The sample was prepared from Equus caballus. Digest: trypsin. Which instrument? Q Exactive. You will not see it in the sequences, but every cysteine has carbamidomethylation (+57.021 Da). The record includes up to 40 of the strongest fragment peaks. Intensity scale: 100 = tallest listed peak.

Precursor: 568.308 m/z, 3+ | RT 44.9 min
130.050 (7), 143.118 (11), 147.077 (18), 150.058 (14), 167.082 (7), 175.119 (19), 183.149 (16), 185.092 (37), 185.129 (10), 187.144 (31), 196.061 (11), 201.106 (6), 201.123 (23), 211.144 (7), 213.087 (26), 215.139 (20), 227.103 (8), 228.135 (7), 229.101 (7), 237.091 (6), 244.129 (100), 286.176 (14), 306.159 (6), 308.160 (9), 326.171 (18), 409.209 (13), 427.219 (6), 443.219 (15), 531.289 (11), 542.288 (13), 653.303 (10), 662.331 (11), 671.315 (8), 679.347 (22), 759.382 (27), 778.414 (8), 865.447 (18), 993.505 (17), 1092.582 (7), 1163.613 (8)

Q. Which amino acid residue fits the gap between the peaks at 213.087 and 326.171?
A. The residue matching the gap of 113.084 is leucine or isoleucine (L/I), residue mass 113.084.

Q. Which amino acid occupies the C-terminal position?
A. Residue: arginine (R).

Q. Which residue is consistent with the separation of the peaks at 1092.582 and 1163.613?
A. The spacing of 71.031 matches alanine (A), whose residue mass is 71.037.

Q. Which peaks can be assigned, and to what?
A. 175.119 (y1 +R), 306.159 (y2 +M), 443.219 (y3 +H), 542.288 (y4 +V), 679.347 (y5 +H), 778.414 (y6 +V), 865.447 (y7 +S), 993.505 (y8 +Q), 1092.582 (y9 +V), 1163.613 (y10 +A), 213.087 (b2 +DP), 326.171 (b3 +L), 427.219 (b4 +T), 308.160 (b3-H2O), 409.209 (b4-H2O), 185.092 (a2), 286.176 (internal TIA)

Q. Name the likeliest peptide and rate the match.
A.
* DPLTIAVQSVHVHMR - high

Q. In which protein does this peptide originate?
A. Vitamin K-dependent protein Z (PROZ, F6SR87), residues 243 to 257.

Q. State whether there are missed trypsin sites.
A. There are none.

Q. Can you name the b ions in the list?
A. b2, b3 and b4.

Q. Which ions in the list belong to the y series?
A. y1, y2, y3, y4, y5, y6, y7, y8, y9 and y10.